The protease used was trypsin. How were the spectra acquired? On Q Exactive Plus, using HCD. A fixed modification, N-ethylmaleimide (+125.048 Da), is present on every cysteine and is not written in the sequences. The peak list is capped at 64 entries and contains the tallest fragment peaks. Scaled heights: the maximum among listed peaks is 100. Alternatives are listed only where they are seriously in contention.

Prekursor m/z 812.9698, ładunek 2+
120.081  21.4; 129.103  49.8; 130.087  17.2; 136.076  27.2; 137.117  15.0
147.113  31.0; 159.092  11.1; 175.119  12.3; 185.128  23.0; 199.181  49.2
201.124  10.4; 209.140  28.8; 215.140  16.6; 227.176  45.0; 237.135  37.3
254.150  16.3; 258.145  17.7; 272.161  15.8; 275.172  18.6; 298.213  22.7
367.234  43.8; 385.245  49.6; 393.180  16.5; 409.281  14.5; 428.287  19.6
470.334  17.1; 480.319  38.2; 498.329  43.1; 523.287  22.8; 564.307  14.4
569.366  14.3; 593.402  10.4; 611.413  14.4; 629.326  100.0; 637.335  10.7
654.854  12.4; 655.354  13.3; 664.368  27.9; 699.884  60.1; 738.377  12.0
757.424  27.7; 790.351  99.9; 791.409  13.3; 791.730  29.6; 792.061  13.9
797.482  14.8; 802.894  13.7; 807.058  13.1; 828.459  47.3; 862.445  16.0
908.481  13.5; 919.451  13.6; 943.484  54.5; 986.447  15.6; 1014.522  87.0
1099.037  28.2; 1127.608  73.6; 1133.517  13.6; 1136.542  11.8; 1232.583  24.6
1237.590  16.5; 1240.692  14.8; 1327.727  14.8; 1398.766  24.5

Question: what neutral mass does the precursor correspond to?
Multiplying (m/z − 1.00728) by 2 gives a neutral mass of 1623.925 Da.

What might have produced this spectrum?
LIASLLAN(deam)AKPQEQK (0.99)

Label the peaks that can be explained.
629.33 y5; 1014.52 y9; 1127.61 y10; 699.88 y13++; 943.48 y8; 129.10 y1-H2O; 385.25 b4; 199.18 a2; 828.46 y7; 227.18 b2; 367.23 b4-H2O; 498.33 b5; 480.32 b5-H2O; 147.11 y1; 664.37 y12++; 757.42 y6; 1398.77 y13; 185.13 internal IA; 298.21 b3; 275.17 y2; 258.15 y2-NH3; 130.09 y1-NH3; 470.33 a5; 254.15 internal IAS-H2O; 272.16 internal IAS; 797.48 b8; 1327.73 y12; 1240.69 y11; 564.31 y10++; 611.41 b6; 655.35 y12-H2O++; 593.40 b6-H2O; 201.12 internal SL